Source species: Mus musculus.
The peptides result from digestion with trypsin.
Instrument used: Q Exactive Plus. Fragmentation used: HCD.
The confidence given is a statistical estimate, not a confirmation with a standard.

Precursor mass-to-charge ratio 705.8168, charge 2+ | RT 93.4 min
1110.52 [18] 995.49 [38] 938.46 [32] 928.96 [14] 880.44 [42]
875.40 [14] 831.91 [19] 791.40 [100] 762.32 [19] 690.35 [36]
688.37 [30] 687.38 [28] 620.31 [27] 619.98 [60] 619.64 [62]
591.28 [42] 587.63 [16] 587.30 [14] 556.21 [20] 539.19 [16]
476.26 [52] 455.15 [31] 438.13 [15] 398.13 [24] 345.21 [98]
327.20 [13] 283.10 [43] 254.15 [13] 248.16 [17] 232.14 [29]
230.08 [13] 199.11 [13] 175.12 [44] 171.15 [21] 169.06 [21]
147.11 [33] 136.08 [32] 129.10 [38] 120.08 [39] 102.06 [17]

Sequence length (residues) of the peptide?
Its length is 13 residues.

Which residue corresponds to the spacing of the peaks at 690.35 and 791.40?
The separation is 101.05, consistent with threonine (T) at residue mass 101.05.

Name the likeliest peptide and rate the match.
EGNDGFTVDMPTK
Reliability: confident, 99%

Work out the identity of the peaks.
102.06 [a1+]; 120.08 [imm F]; 129.10 [y1-H2O+]; 147.11 [y1+]; 169.06 [b2-H2O+]; 199.11 [internal-PT]; 230.08 [internal-ND]; 248.16 [y2+]; 283.10 [b3-H2O+]; 327.20 [y3-H2O+]; 345.21 [y3+]; 398.13 [b4-H2O+]; 455.15 [b5-H2O+]; 476.26 [y4+]; 591.28 [y5+]; 690.35 [y6+]; 791.40 [y7+]; 938.46 [y8+]; 995.49 [y9+]; 1110.52 [y10+]

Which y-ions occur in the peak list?
y1, y2, y3, y4, y5, y6, y7, y8, y9 and y10.

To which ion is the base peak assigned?
m/z 791.40 is due to y7+, that is, the last 7 residues (TVDMPTK), charge 1+.

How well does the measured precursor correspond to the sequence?
The expected m/z is 705.8139, making the error +4.1 ppm.

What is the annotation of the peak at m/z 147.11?
The ion at m/z 147.11 is y1+, corresponding to the last residue (K), charge 1+.